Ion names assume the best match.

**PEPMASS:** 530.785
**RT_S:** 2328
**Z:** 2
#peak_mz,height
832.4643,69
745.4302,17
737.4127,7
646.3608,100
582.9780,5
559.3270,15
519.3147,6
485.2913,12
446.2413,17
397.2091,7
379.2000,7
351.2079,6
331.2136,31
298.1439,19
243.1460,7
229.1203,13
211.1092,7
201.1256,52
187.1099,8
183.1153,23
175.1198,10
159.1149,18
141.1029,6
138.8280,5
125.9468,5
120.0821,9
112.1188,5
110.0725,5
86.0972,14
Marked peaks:
- 175.1198: y1
- 331.2136: y3
- 446.2413: y4
- 559.3270: y5
- 646.3608: y6
- 745.4302: y7
- 832.4643: y8
- 229.1203: b2
- 211.1092: b2-H2O
- 298.1439: b3-H2O
- 397.2091: b4-H2O
- 201.1256: a2
- 159.1149: internal VS-CO
- 187.1099: internal VS
- 86.0972: immonium L/I
Leading candidate: EVSVSLDGVR 99%
Calculated monoisotopic mass: 1059.5560 Da
Bonds covered: 7 of 9
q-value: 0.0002
Observed mass: 1059.555 Da
Order not fixed by the main ion series: E1-V2, G8-V9

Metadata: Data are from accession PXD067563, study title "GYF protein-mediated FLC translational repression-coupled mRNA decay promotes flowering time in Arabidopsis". Sample: Arabidopsis thaliana. The protease used was trypsin. The spectra come from Orbitrap Eclipse, and fragmentation was by HCD.